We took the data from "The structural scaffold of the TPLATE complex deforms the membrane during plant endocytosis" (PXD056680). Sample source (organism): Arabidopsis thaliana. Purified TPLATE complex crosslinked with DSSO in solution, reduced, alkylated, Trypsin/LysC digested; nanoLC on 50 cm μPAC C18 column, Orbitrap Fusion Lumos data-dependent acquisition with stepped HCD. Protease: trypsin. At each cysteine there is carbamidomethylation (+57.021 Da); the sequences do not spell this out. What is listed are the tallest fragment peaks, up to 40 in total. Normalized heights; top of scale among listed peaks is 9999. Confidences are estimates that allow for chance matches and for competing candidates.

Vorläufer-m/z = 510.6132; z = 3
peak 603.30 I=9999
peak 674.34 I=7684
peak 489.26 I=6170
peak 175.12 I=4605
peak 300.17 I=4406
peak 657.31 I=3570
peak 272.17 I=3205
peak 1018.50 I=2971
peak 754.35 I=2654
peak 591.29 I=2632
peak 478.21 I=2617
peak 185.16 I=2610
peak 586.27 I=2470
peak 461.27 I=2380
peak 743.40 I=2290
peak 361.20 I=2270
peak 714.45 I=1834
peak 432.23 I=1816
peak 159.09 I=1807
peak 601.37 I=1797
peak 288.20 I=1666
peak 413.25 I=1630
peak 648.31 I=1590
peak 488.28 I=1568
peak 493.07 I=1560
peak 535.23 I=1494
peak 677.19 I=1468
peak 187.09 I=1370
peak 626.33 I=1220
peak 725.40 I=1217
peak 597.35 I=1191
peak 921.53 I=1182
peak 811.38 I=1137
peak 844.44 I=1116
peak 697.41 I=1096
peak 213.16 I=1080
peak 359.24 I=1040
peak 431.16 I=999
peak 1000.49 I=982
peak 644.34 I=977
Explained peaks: W immonium (159.09), y1 (175.12), LV-CO internal (185.16), LV internal (213.16), a2 (272.17), b2 (300.17), y2 (361.20), b3 (413.25), y3 (432.23), y4 (489.26), y5-NH3 (586.27), y5 (603.30), y6-NH3 (657.31), y6 (674.34), b7-H2O (725.40), b7 (743.40), y8 (844.44), y10-H2O (1000.49), y10 (1018.50)
Ranked matches: {"LWLVSSGLANGAWR": "very strong"}
Modifications: none | Precursor error: +1.8 ppm | Bond coverage: 11 of 13 | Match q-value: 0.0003